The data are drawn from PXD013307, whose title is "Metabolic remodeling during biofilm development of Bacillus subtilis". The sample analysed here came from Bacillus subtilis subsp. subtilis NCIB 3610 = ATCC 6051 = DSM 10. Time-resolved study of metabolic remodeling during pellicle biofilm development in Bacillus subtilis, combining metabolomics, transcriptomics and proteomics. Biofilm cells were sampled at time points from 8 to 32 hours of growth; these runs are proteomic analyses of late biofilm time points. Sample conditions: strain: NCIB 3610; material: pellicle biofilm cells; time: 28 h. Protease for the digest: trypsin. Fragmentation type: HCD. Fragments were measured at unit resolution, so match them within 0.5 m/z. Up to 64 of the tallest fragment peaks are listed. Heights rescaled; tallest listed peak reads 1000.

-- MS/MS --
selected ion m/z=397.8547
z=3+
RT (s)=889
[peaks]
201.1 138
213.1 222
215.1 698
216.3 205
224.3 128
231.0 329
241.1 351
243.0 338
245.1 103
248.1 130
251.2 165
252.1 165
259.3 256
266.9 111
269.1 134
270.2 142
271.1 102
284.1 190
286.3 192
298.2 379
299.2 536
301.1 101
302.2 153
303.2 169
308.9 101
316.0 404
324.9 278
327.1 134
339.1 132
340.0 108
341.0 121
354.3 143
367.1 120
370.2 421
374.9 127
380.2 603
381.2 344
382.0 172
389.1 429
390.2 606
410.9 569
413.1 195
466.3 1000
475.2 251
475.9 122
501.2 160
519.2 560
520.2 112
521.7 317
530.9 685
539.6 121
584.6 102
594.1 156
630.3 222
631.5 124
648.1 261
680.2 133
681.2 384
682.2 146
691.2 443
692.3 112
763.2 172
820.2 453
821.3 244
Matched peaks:
- 303.2: y2
- 390.2: y3
- 519.2: y4
- 763.2: y6
- 820.2: y7
- 410.9: y7^2+
- 475.2: y8^2+
- 539.6: y9^2+
- 243.0: b2
- 501.2: y4-18
- 520.2: y4 isotope
- 821.3: y7 isotope
Peptide matches: {"IEEGDEESKR": 0.99}
Mods: none
Error: +0.6 ppm
Intensity explained: 22%
Organism: Bacillus subtilis
Observed mass: 1190.542 Da
Residues the ladder does not order: D5-E6, K9-R10